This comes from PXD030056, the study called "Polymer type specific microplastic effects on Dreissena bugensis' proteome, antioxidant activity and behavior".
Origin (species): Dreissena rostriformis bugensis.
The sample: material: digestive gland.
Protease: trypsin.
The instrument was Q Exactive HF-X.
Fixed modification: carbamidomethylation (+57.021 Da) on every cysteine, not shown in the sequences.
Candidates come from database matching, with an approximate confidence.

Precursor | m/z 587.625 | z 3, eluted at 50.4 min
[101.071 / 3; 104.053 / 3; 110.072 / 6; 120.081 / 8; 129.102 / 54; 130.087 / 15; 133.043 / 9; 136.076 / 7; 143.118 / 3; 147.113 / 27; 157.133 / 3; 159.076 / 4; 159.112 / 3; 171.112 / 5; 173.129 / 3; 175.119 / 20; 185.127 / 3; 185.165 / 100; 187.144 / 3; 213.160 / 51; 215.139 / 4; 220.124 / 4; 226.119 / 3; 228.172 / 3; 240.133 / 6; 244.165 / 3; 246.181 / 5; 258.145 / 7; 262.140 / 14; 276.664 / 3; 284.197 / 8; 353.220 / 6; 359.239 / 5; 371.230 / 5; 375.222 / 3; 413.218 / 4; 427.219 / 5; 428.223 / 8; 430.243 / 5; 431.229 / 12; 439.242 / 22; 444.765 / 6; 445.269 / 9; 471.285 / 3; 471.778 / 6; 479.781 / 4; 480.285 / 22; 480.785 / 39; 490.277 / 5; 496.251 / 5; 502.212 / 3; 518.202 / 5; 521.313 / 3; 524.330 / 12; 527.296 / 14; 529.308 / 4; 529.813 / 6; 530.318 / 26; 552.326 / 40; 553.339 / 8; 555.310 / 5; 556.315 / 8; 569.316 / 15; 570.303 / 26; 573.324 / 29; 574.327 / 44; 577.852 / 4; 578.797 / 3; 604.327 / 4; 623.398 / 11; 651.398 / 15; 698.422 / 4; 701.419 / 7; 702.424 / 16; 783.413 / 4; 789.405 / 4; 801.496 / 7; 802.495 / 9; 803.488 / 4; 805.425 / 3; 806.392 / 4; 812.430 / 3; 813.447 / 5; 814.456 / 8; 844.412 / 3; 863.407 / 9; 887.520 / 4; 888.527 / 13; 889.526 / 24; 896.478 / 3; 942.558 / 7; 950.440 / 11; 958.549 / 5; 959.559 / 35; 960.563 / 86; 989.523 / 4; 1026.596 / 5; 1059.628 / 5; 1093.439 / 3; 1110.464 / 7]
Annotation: 101.071 (immonium Q); 129.102 (y1-H2O+); 130.087 (y1-NH3+); 133.043 (immonium C(cam)); 147.113 (y1+); 220.124 (b4++); 276.664 (b5++); 439.242 (b4+); 471.285 (y4-H2O+); 524.330 (a5+); 552.326 (b5+); 604.327 (y5+); 623.398 (a6+); 651.398 (b6+); 806.392 (y7+); 863.407 (y8+); 950.440 (y9+); 1093.439 (y10-NH3+); 1110.464 (y10+)
Candidates, best first:
1. RGPQLVCSGSDDQTIK: 0.90
PTMs: only the fixed ones
Elemental formula: C71H121N23O27S
Explained intensity: 22%
Backbone bonds with an ion: 8 of 15
Precursor neutral mass: 1759.853 Da
Stretches of unproven order: R1-Q4, S10-D11, D12-I15